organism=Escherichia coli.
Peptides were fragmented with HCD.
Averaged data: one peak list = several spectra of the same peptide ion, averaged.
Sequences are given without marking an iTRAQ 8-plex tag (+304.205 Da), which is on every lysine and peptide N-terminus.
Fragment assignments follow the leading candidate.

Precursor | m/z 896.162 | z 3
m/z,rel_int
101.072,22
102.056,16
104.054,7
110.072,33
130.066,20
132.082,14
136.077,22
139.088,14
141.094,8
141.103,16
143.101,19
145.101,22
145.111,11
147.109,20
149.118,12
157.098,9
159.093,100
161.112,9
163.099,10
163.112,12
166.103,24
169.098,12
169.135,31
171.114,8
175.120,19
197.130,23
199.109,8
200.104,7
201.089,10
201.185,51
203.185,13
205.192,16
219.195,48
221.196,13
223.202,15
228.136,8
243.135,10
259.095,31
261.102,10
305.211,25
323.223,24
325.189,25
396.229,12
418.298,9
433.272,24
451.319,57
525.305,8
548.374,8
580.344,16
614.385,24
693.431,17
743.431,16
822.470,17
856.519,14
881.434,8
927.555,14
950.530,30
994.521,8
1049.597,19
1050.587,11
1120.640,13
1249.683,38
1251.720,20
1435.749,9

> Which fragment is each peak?
451.319 is y1 +K; 614.385 is y2 +Y; 743.431 is y3 +E; 856.519 is y4 +L; 927.555 is y5 +A; 1251.720 is y8 +PVQ; 433.272 is b1 +Q; 580.344 is b2 +F; 693.431 is b3 +L; 822.470 is b4 +E; 950.530 is b5 +Q; 1049.597 is b6 +V; 1120.640 is b7 +A; 1249.683 is b8 +E; 1435.749 is b9 +W; 325.189 is int PVQ; 396.229 is int PVQA; 101.072 is Imm-Q; 102.056 is Imm-E; 136.077 is Imm-Y; 159.093 is Imm-W; 305.211 is cleaved tag; 1050.587 is b6 iso1

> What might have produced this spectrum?
1) QFLEQVAEWPVQALEYK (secure, 99%)

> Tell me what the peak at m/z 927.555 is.
m/z 927.555 is labelled y5, which refers to the last 5 residues (ALEYK), charge 1+.

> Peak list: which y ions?
y1, y2, y3, y4, y5 and y8.